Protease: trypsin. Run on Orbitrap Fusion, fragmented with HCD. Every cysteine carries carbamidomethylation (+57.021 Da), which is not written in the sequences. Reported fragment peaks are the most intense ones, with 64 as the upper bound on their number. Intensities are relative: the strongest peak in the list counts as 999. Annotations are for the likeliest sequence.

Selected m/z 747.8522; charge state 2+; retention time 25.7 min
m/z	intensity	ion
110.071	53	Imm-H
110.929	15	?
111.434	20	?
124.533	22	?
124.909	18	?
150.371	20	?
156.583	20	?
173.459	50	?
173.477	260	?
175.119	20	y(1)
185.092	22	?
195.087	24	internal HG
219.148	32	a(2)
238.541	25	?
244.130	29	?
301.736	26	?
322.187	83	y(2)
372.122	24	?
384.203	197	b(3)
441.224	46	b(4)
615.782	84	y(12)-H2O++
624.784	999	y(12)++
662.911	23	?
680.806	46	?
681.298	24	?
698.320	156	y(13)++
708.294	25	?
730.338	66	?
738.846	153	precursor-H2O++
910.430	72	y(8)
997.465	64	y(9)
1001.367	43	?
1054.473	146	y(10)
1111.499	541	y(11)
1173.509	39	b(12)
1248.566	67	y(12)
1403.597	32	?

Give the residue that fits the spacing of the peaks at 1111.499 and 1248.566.
The spacing comes out at 137.067. That corresponds to histidine (H), residue mass 137.059.

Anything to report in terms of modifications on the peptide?
No, none.

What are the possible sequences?
VFHGGSGSSVEEFR (confidence 0.99)

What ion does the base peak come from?
m/z 624.784 is due to y(12)++, that is, the last 12 residues (HGGSGSSVEEFR), charge 2+.